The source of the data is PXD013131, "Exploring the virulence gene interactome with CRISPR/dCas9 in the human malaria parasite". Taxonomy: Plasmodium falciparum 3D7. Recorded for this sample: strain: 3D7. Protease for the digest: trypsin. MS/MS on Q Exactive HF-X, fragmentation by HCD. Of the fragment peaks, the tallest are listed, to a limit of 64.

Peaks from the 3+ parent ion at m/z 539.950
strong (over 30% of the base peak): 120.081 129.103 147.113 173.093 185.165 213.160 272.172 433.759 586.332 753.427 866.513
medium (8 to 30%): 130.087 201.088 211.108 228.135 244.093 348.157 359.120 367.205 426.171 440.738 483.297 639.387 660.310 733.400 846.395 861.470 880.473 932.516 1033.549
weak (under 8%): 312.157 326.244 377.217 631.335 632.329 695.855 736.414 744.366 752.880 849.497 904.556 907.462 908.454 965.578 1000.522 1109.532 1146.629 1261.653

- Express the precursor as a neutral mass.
  Computed: 1616.828 Da. Method: (m/z − 1.00728) × 3.

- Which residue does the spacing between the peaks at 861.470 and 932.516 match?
  That is a gap of 71.046, so it matches alanine (A) (residue mass 71.037).

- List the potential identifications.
  LNEDLTATKENIEK
Est. probability: 99%

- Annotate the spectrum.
  y1-H2O (129.10), y1-NH3 (130.09), y1 (147.11), b2-NH3 (211.11), b2 (228.14), y11^2 (631.34), y5 (632.33), y12^2 (695.86), y13-NH3^2 (744.37), y13^2 (752.88), y7 (861.47), y8 (932.52), y9 (1033.55), y10 (1146.63), y11 (1261.65)

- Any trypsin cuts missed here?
  After K9; 1 in total.